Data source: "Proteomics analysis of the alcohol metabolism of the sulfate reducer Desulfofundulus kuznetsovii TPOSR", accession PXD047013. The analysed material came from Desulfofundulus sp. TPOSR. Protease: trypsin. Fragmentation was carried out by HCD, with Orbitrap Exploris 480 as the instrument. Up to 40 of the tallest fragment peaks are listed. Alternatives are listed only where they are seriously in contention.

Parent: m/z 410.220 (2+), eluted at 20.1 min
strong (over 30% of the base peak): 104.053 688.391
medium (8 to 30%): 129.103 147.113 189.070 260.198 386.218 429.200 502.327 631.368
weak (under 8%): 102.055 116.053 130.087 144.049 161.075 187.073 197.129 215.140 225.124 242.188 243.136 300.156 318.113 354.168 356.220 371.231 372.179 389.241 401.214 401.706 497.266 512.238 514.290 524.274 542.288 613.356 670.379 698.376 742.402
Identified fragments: {"147.113": "y1 +K", "260.198": "y2 +L", "389.241": "y3 +E", "502.327": "y4 +L", "631.368": "y5 +E", "688.391": "y6 +G", "189.070": "b2 +MG", "318.113": "b3 +E", "129.103": "y1-H2O", "130.087": "y1-NH3", "242.188": "y2-H2O", "371.231": "y3-H2O", "613.356": "y5-H2O", "670.379": "y6-H2O", "161.075": "a2", "401.214": "precursor-H2O^2+", "401.706": "precursor-NH3^2+", "187.073": "internal GE", "215.140": "internal EL-CO", "225.124": "internal EL-H2O", "243.136": "internal EL", "300.156": "internal GEL", "354.168": "internal ELE-H2O", "356.220": "internal LEL", "372.179": "internal ELE", "429.200": "internal GELE", "102.055": "immonium E", "104.053": "immonium M"}
Plausible peptides:
1. MGELELK 99%
Modified residues: none | Share of listed intensity explained: 92% | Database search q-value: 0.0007 | Residues whose order the peaks leave open: none